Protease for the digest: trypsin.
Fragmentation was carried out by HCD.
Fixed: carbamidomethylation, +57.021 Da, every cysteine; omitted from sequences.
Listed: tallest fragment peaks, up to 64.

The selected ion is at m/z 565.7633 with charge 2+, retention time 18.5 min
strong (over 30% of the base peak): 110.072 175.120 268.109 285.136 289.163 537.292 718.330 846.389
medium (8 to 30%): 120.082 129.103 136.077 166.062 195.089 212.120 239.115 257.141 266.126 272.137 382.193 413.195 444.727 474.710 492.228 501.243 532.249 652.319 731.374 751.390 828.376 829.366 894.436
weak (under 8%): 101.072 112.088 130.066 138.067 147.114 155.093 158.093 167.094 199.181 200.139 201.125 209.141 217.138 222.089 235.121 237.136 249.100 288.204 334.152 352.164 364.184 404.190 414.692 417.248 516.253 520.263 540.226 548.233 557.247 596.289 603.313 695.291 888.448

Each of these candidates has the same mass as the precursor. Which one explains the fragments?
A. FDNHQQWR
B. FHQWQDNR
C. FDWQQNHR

FHQWQDNR (B). The counts of b and y ions that match are 2 for A, 9 for B and 2 for C.

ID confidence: 99%
Peaks accounted for: 175.120 -> y1, 289.163 -> y2, 404.190 -> y3, 532.249 -> y4, 718.330 -> y5, 846.389 -> y6, 492.228 -> y7^2, 285.136 -> b2, 413.195 -> b3, 158.093 -> y1-17, 272.137 -> y2-17, 828.376 -> y6-18, 829.366 -> y6-17, 414.692 -> y6-18^2, 257.141 -> a2, 557.247 -> p-17^2, 266.126 -> int(HQ), 101.072 -> imm. Q, 110.072 -> imm. H, 112.088 -> imm. R-17, 120.082 -> imm. F